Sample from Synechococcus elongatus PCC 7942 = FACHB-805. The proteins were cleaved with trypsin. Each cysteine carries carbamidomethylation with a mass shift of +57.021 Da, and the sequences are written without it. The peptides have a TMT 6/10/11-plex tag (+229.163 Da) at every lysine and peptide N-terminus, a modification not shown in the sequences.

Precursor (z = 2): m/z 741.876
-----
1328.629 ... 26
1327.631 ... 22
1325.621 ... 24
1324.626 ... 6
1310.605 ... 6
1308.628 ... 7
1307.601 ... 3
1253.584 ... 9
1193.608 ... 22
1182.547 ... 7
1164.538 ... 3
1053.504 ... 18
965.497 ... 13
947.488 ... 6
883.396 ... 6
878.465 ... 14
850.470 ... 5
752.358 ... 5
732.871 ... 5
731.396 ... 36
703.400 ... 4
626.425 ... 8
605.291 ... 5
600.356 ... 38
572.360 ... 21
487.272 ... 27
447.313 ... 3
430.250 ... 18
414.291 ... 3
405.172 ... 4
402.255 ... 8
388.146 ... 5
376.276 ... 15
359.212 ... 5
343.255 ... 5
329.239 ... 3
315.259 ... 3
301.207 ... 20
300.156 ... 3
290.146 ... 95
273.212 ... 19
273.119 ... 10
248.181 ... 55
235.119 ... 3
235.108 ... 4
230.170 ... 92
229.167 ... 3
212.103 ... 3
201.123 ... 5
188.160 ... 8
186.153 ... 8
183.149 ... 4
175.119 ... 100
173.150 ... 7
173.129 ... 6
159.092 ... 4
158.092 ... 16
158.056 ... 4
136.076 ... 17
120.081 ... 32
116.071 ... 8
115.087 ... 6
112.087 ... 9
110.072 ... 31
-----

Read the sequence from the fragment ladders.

At charge 2+, a precursor m/z of 741.876 gives a neutral mass of 1481.737 Da.

y series read C-terminus first; origin at water plus a proton (19.018):
y1 175.119: +156.101 = R
y2 290.146: +115.027 = D
y3 405.172: +115.026 = D
y5 605.291: +200.119 = maybe L/I + S, or T + V; order not shown
y6 752.358: +147.067 = F
y7 883.396: +131.038 = M
y9 1053.504: +170.108 = maybe A + V, or G + L/I; order not shown
y10 1182.547: +129.043 = E
Subtract the last y ion from the whole peptide (MH+): 300.20 = A with the terminal +229.16

b ions: N-terminus first, starting mass one proton (1.007):
b1 301.207: +300.200 = A with the terminal +229.16
b2 430.250: +129.043 = E
b3 487.272: +57.022 = G
b4 600.356: +113.084 = L/I
b5 731.396: +131.040 = M
b6 878.465: +147.069 = F
b7 965.497: +87.032 = S
b9 1193.608: +228.111 = maybe D + L/I, or E + V, or M + P; order not shown
b10 1308.628: +115.020 = D
End of the b ladder to MH+ - H2O: 156.11 = R

Between the cleavages of b 965.497 and y 405.172, by the precursor mass: 113.08 = L/I

We match the spectrum to AEGIMFSLDDR, calculated mass 1481.739 Da. Caveat: nothing in these steps tells L from I.

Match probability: 99%
Matched peaks: imm. R-NH3 at 112.087, imm. F at 120.081, y1-NH3 at 158.092, int(SL-CO) at 173.129, y1 at 175.119, int(SL) at 201.123, tag ion at 230.170, int(FS) at 235.108, y2-NH3 at 273.119, a1 at 273.212, y2 at 290.146, int(EGI) at 300.156, b1 at 301.207, y3-NH3 at 388.146, a2 at 402.255, y3 at 405.172, b2 at 430.250, b3 at 487.272, a4 at 572.360, b4 at 600.356, y5 at 605.291, a5 at 703.400, b5 at 731.396, precursor-H2O++ at 732.871, y6 at 752.358, a6 at 850.470, b6 at 878.465, y7 at 883.396, b7-H2O at 947.488, b7 at 965.497, y9 at 1053.504, y10-H2O at 1164.538, y10 at 1182.547, b9 at 1193.608, b10 at 1308.628